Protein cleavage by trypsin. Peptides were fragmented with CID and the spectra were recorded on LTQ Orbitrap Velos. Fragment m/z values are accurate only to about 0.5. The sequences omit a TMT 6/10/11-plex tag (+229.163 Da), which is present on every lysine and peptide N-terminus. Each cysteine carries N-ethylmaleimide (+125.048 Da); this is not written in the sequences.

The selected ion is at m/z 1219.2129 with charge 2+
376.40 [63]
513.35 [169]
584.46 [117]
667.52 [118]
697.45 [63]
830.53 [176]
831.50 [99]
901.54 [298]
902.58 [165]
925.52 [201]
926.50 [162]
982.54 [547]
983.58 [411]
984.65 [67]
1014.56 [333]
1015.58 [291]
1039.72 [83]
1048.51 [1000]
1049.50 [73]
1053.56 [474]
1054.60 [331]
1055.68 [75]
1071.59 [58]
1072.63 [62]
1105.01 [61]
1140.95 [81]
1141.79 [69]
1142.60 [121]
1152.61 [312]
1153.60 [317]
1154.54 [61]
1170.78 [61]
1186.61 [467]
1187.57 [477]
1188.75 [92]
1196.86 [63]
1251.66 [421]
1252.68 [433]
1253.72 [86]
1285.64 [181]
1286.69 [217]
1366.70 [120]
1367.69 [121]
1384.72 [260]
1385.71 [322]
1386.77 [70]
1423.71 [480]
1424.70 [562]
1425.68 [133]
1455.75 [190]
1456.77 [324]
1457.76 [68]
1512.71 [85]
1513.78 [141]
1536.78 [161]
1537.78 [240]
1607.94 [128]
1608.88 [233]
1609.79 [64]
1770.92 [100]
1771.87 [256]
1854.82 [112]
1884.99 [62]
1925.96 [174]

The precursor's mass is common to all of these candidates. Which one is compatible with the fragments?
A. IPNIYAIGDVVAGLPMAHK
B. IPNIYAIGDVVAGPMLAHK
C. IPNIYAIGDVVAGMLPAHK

Final answer: B, IPNIYAIGDVVAGPMLAHK. b and y ion matches: 24 for A, 26 for B and 24 for C.

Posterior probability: 0.99
Ion assignments: {"y1 +K": 376.40, "y2 +H": 513.35, "y3 +A": 584.46, "y4 +L": 697.45, "y6 +PM": 925.52, "y7 +G": 982.54, "y8 +A": 1053.56, "y9 +V": 1152.61, "y10 +V": 1251.66, "y11 +D": 1366.70, "y12 +G": 1423.71, "y13 +I": 1536.78, "y14 +A": 1607.94, "y15 +Y": 1770.92, "y18++ +PNI": 1048.51, "b4": 667.52, "b5 +Y": 830.53, "b6 +A": 901.54, "b7 +I": 1014.56, "b8 +G": 1071.59, "b9 +D": 1186.61, "b10 +V": 1285.64, "b11 +V": 1384.72, "b12 +A": 1455.75, "b13 +G": 1512.71, "b11-NH3": 1367.69, "b5 M+1": 831.50, "b6 M+1": 902.58, "y7 M+1": 983.58, "y8 M+1": 1054.60}